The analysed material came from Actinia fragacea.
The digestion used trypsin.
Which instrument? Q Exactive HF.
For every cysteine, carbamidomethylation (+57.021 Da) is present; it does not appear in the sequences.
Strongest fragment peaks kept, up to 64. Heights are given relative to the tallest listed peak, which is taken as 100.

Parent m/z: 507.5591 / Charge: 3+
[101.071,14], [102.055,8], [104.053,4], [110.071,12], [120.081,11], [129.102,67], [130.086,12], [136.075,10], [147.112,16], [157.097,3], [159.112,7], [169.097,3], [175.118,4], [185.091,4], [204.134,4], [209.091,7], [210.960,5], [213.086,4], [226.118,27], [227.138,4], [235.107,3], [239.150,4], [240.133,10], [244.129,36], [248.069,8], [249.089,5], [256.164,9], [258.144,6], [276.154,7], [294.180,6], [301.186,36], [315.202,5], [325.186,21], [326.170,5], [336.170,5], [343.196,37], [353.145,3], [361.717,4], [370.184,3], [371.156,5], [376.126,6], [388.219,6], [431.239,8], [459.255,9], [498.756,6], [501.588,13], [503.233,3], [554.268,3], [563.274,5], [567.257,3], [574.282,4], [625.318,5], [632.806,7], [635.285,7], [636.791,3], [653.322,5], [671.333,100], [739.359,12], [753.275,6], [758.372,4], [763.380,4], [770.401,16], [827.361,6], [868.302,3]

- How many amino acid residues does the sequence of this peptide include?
  It contains 13 residues.

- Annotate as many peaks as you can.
  129.10,y1-H2O
147.11,y1
130.09,y1-NH3
739.36,y6
110.07,imm. H
120.08,imm. F
102.06,imm. E
431.24,y3
294.18,y2
498.76,y9(2+)
625.32,y5
249.09,b2
563.27,y10(2+)
104.05,imm. M
185.09,b2-CH4SO
554.27,y10-H2O(2+)
636.79,y11(2+)
370.18,y6(2+)

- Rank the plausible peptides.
  M[+15.9949]TM[+15.9949]EGTVNGHHFK
Probability correct: 99%

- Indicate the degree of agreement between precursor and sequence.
  The m/z calculates to 507.5589, so the error is +0.5 ppm.